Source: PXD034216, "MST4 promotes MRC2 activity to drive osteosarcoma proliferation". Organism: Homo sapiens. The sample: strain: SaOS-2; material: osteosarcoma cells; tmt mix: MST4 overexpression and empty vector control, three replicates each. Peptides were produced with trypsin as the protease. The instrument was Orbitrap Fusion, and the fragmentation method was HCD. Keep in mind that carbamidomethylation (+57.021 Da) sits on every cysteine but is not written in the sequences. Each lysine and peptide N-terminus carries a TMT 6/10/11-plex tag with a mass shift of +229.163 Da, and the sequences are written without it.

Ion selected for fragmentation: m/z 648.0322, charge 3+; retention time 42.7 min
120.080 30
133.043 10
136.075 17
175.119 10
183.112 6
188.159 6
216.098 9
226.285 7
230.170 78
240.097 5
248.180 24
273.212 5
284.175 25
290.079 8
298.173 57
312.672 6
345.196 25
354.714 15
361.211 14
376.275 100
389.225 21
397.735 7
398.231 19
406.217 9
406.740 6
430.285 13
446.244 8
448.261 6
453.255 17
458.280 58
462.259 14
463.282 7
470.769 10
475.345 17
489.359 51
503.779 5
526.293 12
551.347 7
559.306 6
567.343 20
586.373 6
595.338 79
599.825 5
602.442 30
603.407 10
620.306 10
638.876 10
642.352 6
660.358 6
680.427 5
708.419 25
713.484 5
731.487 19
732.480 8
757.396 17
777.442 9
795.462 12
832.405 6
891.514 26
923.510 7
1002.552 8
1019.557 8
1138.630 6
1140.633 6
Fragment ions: [(376.275, "y1"), (489.359, "y2"), (602.442, "y3"), (731.487, "y4"), (891.514, "y5"), (345.196, "b1"), (458.280, "b2"), (595.338, "b3"), (298.173, "b3++"), (708.419, "b4"), (354.714, "b4++"), (398.231, "b5++"), (923.510, "b6"), (462.259, "b6++"), (526.293, "b7++"), (1002.552, "y6-NH3"), (777.442, "b5-H2O"), (389.225, "b5-H2O++"), (453.255, "b6-H2O++"), (430.285, "a2"), (567.343, "a3"), (680.427, "a4"), (642.352, "precursor-NH3+++"), (216.098, "internal SQ"), (290.079, "internal CE"), (133.043, "Imm-C(cam)"), (230.170, "whole tag")]
Peptide matches:
1. DLHLSQQCELLK (near certain)
Mods: only the fixed ones | Theoretical neutral mass: 1941.0759 Da | Explained intensity: 67% | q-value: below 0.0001 | From protein: 1-phosphatidylinositol 4,5-bisphosphate phosphodiesterase beta-4 (PLCB4, Q15147) | Location: 1040-1051 | Organism: Homo sapiens | Residues the ladder does not order: none